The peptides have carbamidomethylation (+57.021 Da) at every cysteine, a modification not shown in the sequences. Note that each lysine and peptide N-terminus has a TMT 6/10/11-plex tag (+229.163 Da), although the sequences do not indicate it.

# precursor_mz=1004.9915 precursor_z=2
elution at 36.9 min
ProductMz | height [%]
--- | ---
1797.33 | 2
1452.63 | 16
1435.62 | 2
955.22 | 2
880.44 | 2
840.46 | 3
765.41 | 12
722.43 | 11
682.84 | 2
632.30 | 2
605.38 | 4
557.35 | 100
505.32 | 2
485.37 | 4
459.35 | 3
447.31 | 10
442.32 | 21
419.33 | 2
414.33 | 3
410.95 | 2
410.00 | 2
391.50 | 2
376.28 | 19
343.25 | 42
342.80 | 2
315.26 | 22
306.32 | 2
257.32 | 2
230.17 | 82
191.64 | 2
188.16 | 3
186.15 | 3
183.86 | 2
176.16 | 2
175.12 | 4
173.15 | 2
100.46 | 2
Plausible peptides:
1. LVDPGEECDCGTAK (99%)
Mods: only the fixed ones
Precursor error: +1.9 ppm
Share of listed intensity explained: 84%
Backbone bonds with an ion: 9 of 13
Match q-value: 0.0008
From protein: Disintegrin and metalloproteinase domain-containing protein 9 (Adam9, Q61072)
Protein positions: 421-434
Neutral mass: 2007.968 Da
Order not fixed by the main ion series: P4-E6, E7-C8, G11-T12
Ion assignments: 230.17 [whole tag], 315.26 [a1], 343.25 [b1], 376.28 [y1], 414.33 [a2], 442.32 [b2], 447.31 [y2], 557.35 [b3], 605.38 [y4], 765.41 [y5], 840.46 [b6], 880.44 [y6], 1452.63 [y11]

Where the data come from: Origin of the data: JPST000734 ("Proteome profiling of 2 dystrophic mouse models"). The origin of the sample is Mus musculus. The sample: strain: C57BL/6 background; material: tibialis anterior muscle; health: mixed: healthy and Duchenne muscular dystrophy models; time: 80 weeks of age; multiplexed genotypes: wild type, mdx, mdx52 (3 mice each); fraction: IEF fraction 10. Protein cleavage by trypsin. The fragmentation method was HCD, and the measurements were made on Q Exactive.